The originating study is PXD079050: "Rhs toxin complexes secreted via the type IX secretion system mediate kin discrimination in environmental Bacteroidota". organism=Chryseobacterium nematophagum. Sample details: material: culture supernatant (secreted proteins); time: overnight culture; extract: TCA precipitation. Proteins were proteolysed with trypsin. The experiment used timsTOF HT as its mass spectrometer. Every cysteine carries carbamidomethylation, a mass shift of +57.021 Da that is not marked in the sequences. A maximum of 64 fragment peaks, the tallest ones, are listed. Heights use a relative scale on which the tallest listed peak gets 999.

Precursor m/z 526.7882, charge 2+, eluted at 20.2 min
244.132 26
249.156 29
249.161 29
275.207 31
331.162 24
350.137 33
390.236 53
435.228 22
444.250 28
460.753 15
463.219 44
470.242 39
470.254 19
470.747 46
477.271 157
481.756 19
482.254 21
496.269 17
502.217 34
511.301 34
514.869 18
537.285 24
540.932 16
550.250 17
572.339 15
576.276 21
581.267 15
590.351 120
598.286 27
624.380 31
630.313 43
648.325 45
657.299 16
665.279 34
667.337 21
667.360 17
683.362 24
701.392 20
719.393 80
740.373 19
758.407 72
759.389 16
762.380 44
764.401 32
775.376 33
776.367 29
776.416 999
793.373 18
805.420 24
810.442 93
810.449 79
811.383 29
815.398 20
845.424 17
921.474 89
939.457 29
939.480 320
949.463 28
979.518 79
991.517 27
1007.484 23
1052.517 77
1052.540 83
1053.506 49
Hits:
* LYGEISDKK - confident, 99%
Theoretical neutral mass: 1051.5550 Da
Precursor mass error: +6.5 ppm
Intensity explained: 60%
Bond coverage: 7 of 8
Neutral mass: 1051.562 Da
Annotation:
275.21 → y2
390.24 → y3
477.27 → y4
590.35 → y5
719.39 → y6
776.42 → y7
939.48 → y8
470.24 → y8++
463.22 → b4
572.34 → y5-H2O
758.41 → y7-H2O
759.39 → y7-NH3
921.47 → y8-H2O
249.16 → a2
244.13 → internal-DK
331.16 → internal-SDK
350.14 → internal-YGE
470.75 → y8++ isotope